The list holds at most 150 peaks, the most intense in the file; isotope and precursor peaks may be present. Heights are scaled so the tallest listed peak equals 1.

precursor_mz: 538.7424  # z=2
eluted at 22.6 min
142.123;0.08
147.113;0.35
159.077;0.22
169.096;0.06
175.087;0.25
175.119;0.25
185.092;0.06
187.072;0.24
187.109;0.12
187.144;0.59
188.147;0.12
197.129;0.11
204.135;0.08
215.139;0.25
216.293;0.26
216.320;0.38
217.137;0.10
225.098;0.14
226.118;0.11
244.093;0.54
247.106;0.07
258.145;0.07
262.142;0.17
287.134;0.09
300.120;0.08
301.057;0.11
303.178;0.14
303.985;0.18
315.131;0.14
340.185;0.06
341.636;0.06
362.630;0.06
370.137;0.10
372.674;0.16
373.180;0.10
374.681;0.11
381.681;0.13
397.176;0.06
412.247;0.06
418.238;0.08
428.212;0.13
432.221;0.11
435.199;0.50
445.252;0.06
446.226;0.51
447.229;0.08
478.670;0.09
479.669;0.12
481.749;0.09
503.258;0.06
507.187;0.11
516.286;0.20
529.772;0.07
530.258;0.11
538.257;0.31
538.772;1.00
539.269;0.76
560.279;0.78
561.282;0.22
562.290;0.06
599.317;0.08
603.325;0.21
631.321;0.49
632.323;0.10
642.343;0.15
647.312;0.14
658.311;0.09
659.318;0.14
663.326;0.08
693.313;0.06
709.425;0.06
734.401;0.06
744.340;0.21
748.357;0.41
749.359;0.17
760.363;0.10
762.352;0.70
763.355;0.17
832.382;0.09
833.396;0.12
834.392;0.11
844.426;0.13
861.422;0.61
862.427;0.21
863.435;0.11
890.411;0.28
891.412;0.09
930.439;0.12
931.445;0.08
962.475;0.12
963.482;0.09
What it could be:
  DAGAW[Oxidation]GAEQR, 0.90
Calculated mass: 1075.4683 Da
Error: +1.8 ppm
Explained intensity: 28%
Bond coverage: 8 of 9
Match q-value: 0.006
Measured neutral mass: 1075.470 Da
Peak assignments:
ion	m/z
y5	560.279
y6	762.352
b3	244.093
y8	890.411
y1	175.119
b2	187.072
y5 M+1	561.282
a2	159.077
y6-H2O	744.340
y6 M+1	763.355
y6-H2O^2+	372.674
y2	303.178
b4	315.131
y6^2+	381.681
y7	833.396
y7 M+1	834.392
y3	432.221
y6-H2O^2+ M+1	373.180
y8 M+1	891.412
a4	287.134
y5 M+2	562.290
y4	503.258

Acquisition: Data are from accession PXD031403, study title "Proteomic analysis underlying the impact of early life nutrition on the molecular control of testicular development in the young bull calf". Organism of origin: Bos taurus. Recorded for this sample: material: testes parenchyma. The proteins were cleaved with trypsin. Instrument: Q Exactive, HCD.